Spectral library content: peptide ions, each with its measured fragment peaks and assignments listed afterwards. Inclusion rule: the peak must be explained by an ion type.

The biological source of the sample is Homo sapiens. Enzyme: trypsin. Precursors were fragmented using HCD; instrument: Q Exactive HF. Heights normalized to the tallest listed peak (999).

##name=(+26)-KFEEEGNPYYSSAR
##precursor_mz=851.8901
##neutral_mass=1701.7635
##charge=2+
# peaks
1548.663 : 287 = y13
1401.591 : 466 = y12
1272.547 : 307 = y11
1143.505 : 296 = y10
1014.466 : 453 = y9
175.119 : 999 = y1
155.118 : 534 = b1
136.076 : 762 = imm Y
127.123 : 234 = a1
$$$$
Posterior probability: 0.85